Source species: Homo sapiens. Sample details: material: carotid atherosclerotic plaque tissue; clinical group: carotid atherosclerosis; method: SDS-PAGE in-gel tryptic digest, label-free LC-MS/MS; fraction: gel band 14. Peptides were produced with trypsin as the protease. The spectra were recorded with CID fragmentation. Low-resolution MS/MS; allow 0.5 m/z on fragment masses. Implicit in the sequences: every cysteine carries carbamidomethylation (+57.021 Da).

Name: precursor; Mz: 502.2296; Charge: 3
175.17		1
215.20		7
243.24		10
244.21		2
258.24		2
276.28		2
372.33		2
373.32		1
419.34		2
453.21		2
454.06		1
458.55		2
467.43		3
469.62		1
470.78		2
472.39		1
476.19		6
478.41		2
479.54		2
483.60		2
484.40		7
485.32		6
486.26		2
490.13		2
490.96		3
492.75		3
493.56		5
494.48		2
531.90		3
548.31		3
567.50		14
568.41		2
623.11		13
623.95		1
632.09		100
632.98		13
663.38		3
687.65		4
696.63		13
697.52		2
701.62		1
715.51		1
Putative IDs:
1) LEEAEKAADES(fo)ER (85%)
Modifications: formylation on S11; Molecular formula: C60H97N17O28; Calculated mass: 1503.6689 Da; Matched intensity: 66%; Bonds covered: 7 of 12; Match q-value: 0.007; Measured neutral mass: 1503.667 Da; Order not fixed by the main ion series: K6-A8, E10-R13
Peak labels:
215.20	a2
243.24	b2
467.43	y8++
479.54	b9++
531.90	y9++
548.31	y4
567.50	y10++
623.11	y11-H2O++
632.09	y11++
663.38	y5
696.63	y12++